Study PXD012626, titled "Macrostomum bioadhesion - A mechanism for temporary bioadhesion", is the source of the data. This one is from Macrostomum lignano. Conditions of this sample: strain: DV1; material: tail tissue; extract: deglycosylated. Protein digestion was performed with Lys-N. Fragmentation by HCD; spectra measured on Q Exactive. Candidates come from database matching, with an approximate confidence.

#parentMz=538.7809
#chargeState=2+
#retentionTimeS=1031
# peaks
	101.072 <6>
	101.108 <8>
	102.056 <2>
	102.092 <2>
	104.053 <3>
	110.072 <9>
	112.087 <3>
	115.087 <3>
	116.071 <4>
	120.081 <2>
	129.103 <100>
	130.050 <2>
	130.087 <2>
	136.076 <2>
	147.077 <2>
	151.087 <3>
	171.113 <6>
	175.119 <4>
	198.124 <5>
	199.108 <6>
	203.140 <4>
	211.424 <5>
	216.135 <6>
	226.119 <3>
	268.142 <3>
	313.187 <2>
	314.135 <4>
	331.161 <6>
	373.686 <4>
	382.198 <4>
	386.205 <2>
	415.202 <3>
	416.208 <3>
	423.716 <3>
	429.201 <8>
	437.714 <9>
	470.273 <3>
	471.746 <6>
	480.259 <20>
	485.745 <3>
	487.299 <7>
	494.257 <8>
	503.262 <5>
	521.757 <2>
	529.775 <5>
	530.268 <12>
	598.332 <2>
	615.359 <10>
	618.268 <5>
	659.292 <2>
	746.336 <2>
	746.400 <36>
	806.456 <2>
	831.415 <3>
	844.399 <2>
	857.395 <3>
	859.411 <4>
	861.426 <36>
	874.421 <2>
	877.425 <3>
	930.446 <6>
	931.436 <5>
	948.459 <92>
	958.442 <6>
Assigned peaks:
y2	203.140
y4	487.299
y5	615.359
y6	746.400
y7	861.426
y8	948.459
b2	216.135
b3	331.161
b6++	373.686
b7	874.421
b7++	437.714
b8++	494.257
y3-H2O	313.187
y4-NH3	470.273
y5-NH3	598.332
y7-NH3	844.399
y8-H2O	930.446
y8-NH3	931.436
b2-H2O	198.124
b2-NH3	199.108
b3-NH3	314.135
b7-NH3	857.395
b7-NH3++	429.201
b8-NH3++	485.745
a1	101.108
parent-H2O++	529.775
parent-NH3++	530.268
int MQR	416.208
imm. Q	101.072
imm. M	104.053
imm. R-NH3	112.087
Suggested sequence: KSDMQRQLA
Reliability: 99%
Next best: none close
Modifications: none
Chemical formula: C43H77N15O15S
Theoretical neutral mass: 1075.5444 Da
Mass error: +2.6 ppm
Share of listed intensity explained: 58%
Cleavages seen: 8 of 8
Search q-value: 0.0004
Precursor neutral mass: 1075.547 Da
Order taken from the database: none